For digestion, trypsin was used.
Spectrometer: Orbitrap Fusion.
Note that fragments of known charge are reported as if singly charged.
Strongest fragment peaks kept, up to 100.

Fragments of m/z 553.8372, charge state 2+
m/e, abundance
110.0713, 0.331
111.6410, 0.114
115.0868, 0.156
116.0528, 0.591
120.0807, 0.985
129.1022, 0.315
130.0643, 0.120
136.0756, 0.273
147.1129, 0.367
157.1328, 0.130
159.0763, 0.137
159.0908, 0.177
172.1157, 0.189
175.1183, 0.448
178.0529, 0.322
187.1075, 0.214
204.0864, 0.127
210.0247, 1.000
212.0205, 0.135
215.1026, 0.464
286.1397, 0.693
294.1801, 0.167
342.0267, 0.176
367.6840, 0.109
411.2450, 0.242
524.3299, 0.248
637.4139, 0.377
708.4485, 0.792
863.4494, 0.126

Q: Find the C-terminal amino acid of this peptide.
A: It is arginine (R).

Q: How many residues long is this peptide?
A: It contains 10 residues.

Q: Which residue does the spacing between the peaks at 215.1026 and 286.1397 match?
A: The peaks are 71.0371 apart, matching alanine (A) with residue mass 71.0371.

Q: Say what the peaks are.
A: 175.1183 is y1 | 411.2450 is y3 | 524.3299 is y4 | 637.4139 is y5 | 708.4485 is y6 | 215.1026 is b2 | 286.1397 is b3 | 187.1075 is a2 | 110.0713 is imm. H

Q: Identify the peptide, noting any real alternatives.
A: VDALALIVHR
Confidence in the match: 0.99

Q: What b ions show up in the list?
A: b2 and b3.

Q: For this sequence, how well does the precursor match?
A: Error -0.8 ppm vs. calculated m/z 553.8377.

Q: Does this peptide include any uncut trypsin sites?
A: Zero missed sites.